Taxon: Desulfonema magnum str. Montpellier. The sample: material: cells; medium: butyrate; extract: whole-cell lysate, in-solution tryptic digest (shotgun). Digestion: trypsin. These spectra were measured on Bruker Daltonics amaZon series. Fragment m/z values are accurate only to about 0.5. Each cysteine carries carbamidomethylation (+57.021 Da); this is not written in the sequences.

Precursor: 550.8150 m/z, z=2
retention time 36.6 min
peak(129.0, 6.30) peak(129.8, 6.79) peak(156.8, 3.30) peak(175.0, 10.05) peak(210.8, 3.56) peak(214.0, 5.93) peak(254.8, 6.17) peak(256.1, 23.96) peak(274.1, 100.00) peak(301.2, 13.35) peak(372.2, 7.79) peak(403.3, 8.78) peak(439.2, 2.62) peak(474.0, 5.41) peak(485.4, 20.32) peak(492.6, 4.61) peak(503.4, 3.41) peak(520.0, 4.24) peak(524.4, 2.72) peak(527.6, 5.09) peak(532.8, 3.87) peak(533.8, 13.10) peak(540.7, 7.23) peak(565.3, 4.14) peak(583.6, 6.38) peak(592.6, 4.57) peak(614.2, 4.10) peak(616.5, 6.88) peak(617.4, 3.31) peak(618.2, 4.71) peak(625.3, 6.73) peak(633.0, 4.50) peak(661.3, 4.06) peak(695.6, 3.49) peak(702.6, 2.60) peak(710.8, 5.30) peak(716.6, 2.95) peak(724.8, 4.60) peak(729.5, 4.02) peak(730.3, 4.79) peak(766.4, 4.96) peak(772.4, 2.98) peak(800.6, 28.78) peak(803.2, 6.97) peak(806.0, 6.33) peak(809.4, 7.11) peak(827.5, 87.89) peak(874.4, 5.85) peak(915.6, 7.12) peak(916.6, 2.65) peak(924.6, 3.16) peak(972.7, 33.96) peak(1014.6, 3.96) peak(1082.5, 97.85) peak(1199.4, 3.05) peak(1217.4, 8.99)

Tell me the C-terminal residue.
R, that is, arginine.

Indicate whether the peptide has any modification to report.
Nope.

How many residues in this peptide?
It has 10 residues.

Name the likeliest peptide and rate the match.
KGDAINVEVR (confident)

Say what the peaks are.
y2+ (274.1), b8+ (827.5), y9+ (972.7), y7+ (800.6), b5+ (485.4), b3+ (301.2), y1+ (175.0), y3+ (403.3), b4+ (372.2), y8+ (915.6), y5+ (616.5), y6+ (729.5), y5+ isotope (617.4), y8+ isotope (916.6)

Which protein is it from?
DUF5666 domain-containing protein (dnm_004990, A0A975BFF6), residues 269 to 278.

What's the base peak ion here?
The ion at m/z 274.1 is y2+, corresponding to the last 2 residues (VR), charge 1+.

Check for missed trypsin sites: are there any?
1, after K1.